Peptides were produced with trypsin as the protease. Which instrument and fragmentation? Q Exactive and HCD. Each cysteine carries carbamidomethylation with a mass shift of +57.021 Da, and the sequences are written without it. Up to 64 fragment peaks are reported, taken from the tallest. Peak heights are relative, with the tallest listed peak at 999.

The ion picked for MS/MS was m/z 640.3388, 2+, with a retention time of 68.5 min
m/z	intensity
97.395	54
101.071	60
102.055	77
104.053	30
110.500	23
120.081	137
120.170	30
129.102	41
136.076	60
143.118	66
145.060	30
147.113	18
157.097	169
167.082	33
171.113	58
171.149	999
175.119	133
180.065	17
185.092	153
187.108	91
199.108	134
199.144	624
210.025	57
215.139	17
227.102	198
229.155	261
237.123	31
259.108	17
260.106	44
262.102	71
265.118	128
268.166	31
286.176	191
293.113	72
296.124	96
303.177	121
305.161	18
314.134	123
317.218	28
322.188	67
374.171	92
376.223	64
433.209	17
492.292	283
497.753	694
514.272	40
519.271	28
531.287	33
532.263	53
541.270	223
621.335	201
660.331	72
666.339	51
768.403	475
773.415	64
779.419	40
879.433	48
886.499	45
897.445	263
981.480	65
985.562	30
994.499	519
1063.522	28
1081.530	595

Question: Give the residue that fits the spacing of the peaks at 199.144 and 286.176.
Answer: Taking the difference yields 87.032, in agreement with serine (S), residue mass 87.032.

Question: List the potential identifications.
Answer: VVSPEFEGIFR [0.99]

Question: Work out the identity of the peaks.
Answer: y1 = 175.119, y2 = 322.188, y4 = 492.292, y5 = 621.335, y6 = 768.403, y7 = 897.445, y8 = 994.499, y8++ = 497.753, y9 = 1081.530, y9++ = 541.270, b2 = 199.144, b3 = 286.176, y2-NH3 = 305.161, y7-H2O = 879.433, y9-H2O = 1063.522, y9-H2O++ = 532.263, b3-H2O = 268.166, a2 = 171.149, internal GI-CO = 143.118, internal SP-CO = 157.097, internal SP-H2O = 167.082, internal GI = 171.113, internal SP = 185.092, internal VS = 187.108, internal PE-CO = 199.108, internal PE = 227.102, internal SPE-H2O = 296.124, internal SPE = 314.134, internal PEF = 374.171, imm. E = 102.055, imm. F = 120.081
Apparently also in the isolation window: EYVLLELDQR [z=2] - b2 = 293.113, y2 = 303.177, y4 = 531.287, y5 = 660.331, y6 = 773.415, y7 = 886.499, y8 = 985.562